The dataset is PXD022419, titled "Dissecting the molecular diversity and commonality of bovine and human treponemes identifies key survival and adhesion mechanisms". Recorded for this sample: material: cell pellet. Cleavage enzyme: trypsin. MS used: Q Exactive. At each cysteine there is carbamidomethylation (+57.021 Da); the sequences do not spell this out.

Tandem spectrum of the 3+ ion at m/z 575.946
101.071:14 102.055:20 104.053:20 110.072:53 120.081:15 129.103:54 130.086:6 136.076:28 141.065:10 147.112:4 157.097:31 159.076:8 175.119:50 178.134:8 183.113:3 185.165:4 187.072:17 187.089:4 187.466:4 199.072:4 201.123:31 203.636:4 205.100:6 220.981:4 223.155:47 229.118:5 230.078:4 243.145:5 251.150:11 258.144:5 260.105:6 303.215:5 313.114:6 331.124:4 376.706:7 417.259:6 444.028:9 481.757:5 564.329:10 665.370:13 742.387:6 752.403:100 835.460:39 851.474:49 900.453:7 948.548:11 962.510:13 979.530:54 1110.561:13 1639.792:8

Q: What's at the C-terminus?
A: That is arginine (R).

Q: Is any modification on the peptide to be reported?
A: Negative.

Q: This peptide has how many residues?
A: Number of residues: 15.

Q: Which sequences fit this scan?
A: VGENDTMQVSTFNKR
Posterior probability: 99%
Close rivals: none in contention

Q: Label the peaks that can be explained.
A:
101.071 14 Imm-Q
102.055 20 Imm-E
104.053 20 Imm-M
110.072 53 none
120.081 15 Imm-F
129.103 54 a2
130.086 6 none
136.076 28 none
141.065 10 none
147.112 4 none
157.097 31 b2
159.076 8 internal GE-CO
175.119 50 y1
178.134 8 none
183.113 3 none
185.165 4 none
187.072 17 internal GE
187.089 4 none
187.466 4 none
199.072 4 none
201.123 31 none
203.636 4 none
205.100 6 none
220.981 4 none
223.155 47 none
229.118 5 none
230.078 4 internal ND
243.145 5 internal NK
251.150 11 none
258.144 5 a3
260.105 6 internal MQ
303.215 5 y2
313.114 6 internal NDT-H2O
331.124 4 internal NDT
376.706 7 y6++
417.259 6 y3
444.028 9 none
481.757 5 y8-NH3++
564.329 10 y4
665.370 13 y5
742.387 6 none
752.403 100 y6
835.460 39 none
851.474 49 y7
900.453 7 none
948.548 11 none
962.510 13 y8-NH3
979.530 54 y8
1110.561 13 y9
1639.792 8 none